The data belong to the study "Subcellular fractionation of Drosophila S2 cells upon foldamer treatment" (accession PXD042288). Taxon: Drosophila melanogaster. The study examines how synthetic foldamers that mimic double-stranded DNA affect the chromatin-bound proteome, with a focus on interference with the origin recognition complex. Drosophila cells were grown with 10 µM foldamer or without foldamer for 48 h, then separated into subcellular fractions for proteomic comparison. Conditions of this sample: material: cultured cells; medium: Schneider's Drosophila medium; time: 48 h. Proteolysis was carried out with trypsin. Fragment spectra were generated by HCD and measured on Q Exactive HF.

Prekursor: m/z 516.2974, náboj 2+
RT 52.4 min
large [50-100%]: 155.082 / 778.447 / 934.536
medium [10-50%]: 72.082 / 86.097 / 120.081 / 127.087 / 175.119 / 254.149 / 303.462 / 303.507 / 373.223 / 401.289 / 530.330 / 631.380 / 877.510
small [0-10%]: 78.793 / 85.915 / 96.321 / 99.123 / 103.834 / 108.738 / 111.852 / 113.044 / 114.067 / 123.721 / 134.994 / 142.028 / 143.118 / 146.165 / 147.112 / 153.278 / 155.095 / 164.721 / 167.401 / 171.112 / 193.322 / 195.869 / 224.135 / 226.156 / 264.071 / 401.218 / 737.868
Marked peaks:
ion	m/z
imm V	72.082
imm L/I	86.097
imm F	120.081
a2	127.087
b2	155.082
y1	175.119
a3	226.156
b3	254.149
a4	373.223
b4	401.218
y3	401.289
y4	530.330
y5	631.380
y6	778.447
y7	877.510
y8	934.536
Candidates:
#1 PGVFTELIR (99%)
PTMs: none | Elemental formula: C48H78N12O13 | Calculated monoisotopic mass: 1030.5811 Da | Mass error: -0.9 ppm | Explained intensity: 71% | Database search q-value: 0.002 | Protein match: Ubiquitin carboxyl-terminal hydrolase (Uch-L5, Q9XZ61) | Residues: 15-23 | Neutral mass: 1030.580 Da | Cleavage: one end was not made by the enzyme | Order not fixed by the main ion series: none